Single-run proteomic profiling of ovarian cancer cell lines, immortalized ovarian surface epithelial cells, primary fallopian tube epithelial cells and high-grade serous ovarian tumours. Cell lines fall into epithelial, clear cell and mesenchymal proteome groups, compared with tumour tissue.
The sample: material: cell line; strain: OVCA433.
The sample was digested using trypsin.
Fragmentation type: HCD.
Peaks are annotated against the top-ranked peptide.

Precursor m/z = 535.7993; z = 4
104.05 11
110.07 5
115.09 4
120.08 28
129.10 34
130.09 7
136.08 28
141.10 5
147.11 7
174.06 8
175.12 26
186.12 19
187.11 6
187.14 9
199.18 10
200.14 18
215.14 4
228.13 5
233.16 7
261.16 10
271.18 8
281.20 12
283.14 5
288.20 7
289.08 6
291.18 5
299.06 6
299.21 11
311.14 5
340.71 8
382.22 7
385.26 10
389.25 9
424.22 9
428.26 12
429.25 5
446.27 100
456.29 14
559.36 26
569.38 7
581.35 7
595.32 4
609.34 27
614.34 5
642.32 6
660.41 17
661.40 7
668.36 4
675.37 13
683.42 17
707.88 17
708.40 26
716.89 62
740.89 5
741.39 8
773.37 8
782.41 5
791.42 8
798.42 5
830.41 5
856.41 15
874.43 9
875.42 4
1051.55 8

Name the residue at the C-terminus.
That is arginine (R).

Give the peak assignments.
{"y1 +R": 175.12, "y2 +L": 288.20, "y3 +T": 389.25, "y5 +LG": 559.36, "y6 +T": 660.41, "y9 +PYM": 1051.55, "y11²⁺ +QR": 668.36, "y12²⁺ +P": 716.89, "b2 +GK": 186.12, "b3 +L": 299.21, "b4 +F": 446.27, "b5 +Y": 609.34, "b11²⁺": 675.37, "b12²⁺ +M": 740.89, "b13²⁺ +T": 791.42, "y2-NH3": 271.18, "y10-H2O²⁺": 595.32, "y12-H2O²⁺": 707.88, "b3-H2O": 281.20, "b3-H2O²⁺": 141.10, "b4-H2O": 428.26, "b4-NH3": 429.25, "b13-H2O²⁺": 782.41, "a5": 581.35, "internal TL-CO": 187.14, "internal TL": 215.14, "internal LF-CO": 233.16, "internal LF": 261.16, "internal FY-CO": 283.14, "internal FY": 311.14, "internal PQR": 382.22, "internal LFY": 424.22, "internal PQRPYM": 773.37, "Imm-M": 104.05, "Imm-F": 120.08, "Imm-Y": 136.08, "b12²⁺ isotope": 741.39}

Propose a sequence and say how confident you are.
1) GKLFYVPQRPYMTLGTLR, 99%

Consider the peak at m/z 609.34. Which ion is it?
Assignment for m/z 609.34: b5, i.e. the first 5 residues (GKLFY), charge 1+.

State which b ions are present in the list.
b2, b3, b4, b5, b11, b12 and b13.